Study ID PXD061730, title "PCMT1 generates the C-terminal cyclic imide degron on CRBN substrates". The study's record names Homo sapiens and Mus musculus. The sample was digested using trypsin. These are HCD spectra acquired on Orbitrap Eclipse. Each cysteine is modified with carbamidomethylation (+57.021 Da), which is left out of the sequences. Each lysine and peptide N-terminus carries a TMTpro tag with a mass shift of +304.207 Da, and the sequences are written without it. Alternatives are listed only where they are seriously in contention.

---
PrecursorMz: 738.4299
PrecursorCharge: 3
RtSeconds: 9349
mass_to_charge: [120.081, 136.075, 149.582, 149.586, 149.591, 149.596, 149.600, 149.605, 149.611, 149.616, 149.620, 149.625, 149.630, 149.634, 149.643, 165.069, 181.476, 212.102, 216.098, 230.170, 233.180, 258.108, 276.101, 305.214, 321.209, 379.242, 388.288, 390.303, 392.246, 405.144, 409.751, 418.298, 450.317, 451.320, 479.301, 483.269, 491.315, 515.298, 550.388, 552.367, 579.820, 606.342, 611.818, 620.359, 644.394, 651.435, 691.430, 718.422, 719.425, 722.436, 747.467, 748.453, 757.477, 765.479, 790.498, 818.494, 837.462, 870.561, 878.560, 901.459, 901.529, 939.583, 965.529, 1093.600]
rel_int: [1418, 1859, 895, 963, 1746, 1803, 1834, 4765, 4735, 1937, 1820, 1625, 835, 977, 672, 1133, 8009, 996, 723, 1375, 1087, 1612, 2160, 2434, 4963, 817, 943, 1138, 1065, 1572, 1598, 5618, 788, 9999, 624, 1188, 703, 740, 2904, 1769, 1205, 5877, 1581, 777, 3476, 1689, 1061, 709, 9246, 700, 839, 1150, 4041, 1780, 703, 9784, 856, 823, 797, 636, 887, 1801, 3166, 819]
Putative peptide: SVDLVM(ox)QELINTVK
How sure: very strong
Modifications: oxidation on M6
Elemental formula: C85[13C]14H171N19[15N]4O30S
Monoisotopic mass: 2212.2634 Da
Explained intensity: 40%
Backbone bonds with an ion: 11 of 13
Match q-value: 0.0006
Protein match: Dynamin-3 (Dnm3, Q8BZ98)
Residues: 427-440
Organism: Mus musculus
Order taken from the database: Q7-L9
Fragment matches:
mz,ion
451.32,y1
818.49,b5
719.43,b4
606.34,b3
965.53,b6
550.39,y2
305.21,tag ion
765.48,y4
651.44,y3
405.14,M(ox)QE internal
748.45,y4-NH3
392.25,b1
691.43,a4
901.53,b6-CH4SO
747.47,y4-H2O
878.56,y5
790.50,a5
491.32,b2